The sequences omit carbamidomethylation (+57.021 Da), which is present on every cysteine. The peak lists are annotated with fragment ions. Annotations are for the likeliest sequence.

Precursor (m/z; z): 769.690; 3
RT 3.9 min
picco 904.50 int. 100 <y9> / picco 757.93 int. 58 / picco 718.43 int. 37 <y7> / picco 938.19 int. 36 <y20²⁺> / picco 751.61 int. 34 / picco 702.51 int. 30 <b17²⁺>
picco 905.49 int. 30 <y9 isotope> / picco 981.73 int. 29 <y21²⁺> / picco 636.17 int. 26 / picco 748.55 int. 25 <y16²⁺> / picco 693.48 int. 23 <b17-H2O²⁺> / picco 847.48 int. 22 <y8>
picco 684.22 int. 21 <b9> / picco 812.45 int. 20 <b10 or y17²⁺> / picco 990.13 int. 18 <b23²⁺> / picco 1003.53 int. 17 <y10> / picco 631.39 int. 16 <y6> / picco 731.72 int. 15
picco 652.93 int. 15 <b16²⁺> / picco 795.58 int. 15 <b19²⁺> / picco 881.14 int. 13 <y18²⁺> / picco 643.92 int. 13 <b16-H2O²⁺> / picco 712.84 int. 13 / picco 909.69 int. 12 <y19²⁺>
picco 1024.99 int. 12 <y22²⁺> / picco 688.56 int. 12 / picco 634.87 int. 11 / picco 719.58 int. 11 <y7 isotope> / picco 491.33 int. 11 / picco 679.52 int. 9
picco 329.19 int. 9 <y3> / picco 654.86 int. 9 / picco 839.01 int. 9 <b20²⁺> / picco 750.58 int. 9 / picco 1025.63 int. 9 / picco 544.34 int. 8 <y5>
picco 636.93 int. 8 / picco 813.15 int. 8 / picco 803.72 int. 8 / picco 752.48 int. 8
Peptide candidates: {"GGGSSSGGHKSSSSGSVGESSSKGPR": "99%"}
Molecular formula: C88H147N33O40
Bond coverage: 14 of 25
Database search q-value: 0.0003
Protein: Keratin, type I cytoskeletal 10 (KRT10, P13645)
Position in protein: 558-583
Taxon: Homo sapiens
Measured neutral mass: 2306.048 Da
Peptide ends: one end was not made by the enzyme
Stretches of unproven order: G1-S4, S11-S16, S22-K23, G24-R26

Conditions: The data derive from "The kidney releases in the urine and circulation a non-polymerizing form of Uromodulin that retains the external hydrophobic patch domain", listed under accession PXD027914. Sample from Homo sapiens. Conditions of this sample: method: Orbitrap Fusion Lumos, chymotrypsin digest, CID. The protease here was chymotrypsin. The fragmentation method was CID. Fragment tolerance: 0.5 m/z.